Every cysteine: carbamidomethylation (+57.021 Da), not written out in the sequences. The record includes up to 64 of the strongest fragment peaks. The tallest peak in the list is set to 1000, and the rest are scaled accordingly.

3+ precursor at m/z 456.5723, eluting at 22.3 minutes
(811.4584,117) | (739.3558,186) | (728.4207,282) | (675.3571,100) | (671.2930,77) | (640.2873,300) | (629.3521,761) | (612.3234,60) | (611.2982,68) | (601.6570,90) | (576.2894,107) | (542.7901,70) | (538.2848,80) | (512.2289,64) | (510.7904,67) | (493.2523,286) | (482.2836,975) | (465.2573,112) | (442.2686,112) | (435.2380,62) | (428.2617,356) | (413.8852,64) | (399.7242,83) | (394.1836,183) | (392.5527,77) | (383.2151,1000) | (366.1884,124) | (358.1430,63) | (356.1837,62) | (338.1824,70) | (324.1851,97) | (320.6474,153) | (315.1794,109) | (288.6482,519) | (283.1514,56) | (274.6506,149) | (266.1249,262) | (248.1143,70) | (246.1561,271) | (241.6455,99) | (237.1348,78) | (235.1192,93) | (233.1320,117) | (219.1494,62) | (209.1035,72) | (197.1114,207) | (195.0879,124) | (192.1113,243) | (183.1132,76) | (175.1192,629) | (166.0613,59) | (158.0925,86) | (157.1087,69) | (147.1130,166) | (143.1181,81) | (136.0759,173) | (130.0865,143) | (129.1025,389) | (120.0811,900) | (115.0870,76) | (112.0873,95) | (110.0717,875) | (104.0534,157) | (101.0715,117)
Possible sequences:
#1 AGHQVM[+15.9949]VFVHAR | secure
PTMs: oxidation on M6
Intensity explained: 72%
From protein: Activating signal cointegrator 1 complex subunit 3 (ASCC3, Q8N3C0)
Organism: Homo sapiens
Precursor neutral mass: 1366.695 Da
Fragment annotation: a2 = 101.07, immonium M = 104.05, immonium H = 110.07, immonium R-NH3 = 112.09, immonium F = 120.08, y1-H2O = 157.11, y1-NH3 = 158.09, y1 = 175.12, y3++ = 192.11, internal-GH = 195.09, internal-HA = 209.10, y4-NH3++ = 233.13, internal-VH = 237.13, y4++ = 241.65, y2 = 246.16, b3-H2O = 248.11, b3 = 266.12, y5++ = 315.18, b6++ = 320.65, y3-NH3 = 366.19, y3 = 383.22, b4 = 394.18, y10+++ = 413.89, p-CH4SO+++ = 435.24, y4-NH3 = 465.26, y4 = 482.28, b5 = 493.25, internal-HQVM[+15.9949] = 512.23, b6-CH4SO = 576.29, y5-NH3 = 612.32, y5 = 629.35, b6 = 640.29, b7-CH4SO = 675.36, y6 = 728.42, b7 = 739.36, y7-CH4SO = 811.46

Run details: The biological material was derived from Homo sapiens. Recorded for this sample: strain: HEK293; material: cells; fraction: 03. Digestion of the proteins employed trypsin. Peptide fragmentation: HCD.